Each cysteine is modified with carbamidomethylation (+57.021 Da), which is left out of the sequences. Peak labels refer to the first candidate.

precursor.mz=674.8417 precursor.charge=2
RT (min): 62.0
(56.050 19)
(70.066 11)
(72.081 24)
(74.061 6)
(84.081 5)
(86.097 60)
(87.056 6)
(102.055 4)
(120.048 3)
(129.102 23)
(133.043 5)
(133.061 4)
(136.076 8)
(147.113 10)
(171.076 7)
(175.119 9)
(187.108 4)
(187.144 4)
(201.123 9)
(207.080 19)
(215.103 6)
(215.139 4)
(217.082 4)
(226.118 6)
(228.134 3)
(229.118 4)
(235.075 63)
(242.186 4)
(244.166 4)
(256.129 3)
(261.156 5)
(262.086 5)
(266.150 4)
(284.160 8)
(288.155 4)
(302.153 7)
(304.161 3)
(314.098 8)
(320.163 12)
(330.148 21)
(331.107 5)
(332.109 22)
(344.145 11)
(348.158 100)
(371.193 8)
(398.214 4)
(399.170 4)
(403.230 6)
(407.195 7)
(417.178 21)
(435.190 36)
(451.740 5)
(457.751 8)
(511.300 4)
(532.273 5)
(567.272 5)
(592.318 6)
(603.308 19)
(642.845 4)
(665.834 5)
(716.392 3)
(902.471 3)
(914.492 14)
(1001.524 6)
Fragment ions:
ion	m/z
y1	175.119
y2	304.161
y3	403.230
y4	532.273
y5	603.308
y6	716.392
y8	914.492
y8²⁺	457.751
y9	1001.524
b2	235.075
b3	348.158
b4	435.190
y11-H2O²⁺	592.318
b2-CH4SO	171.076
b3-CH4SO	284.160
b3-H2O	330.148
b4-CH4SO	371.193
b4-H2O	417.178
a1	120.048
a2	207.080
a3	320.163
a4	407.195
prec-CH4SO²⁺	642.845
prec-H2O²⁺	665.834
internal TI-CO	187.144
internal SI	201.123
internal TI	215.139
internal EV	229.118
internal SIS	288.155
imm. P	70.066
imm. V	72.081
imm. T	74.061
imm. L/I	86.097
imm. E	102.055
Possible peptides: {"M(+15.99)SISPTIAEVER": 0.99}
Precursor error: -1.2 ppm | Bonds covered: 9 of 11 | Protein's organism: Cryptococcus neoformans | Observed mass: 1347.669 Da

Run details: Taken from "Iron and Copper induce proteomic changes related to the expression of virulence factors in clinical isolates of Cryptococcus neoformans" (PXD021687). The sample originates from Cryptococcus neoformans VNI. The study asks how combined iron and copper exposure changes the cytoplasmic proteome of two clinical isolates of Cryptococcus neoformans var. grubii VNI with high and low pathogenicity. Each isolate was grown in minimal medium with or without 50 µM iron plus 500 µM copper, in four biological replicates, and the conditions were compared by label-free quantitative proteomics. Sample details: strain: clinical isolate 2807 (VNI); material: cytoplasmic protein extract of yeast cells; medium: minimal medium. The protease here was trypsin. MS instrument: Q Exactive HF.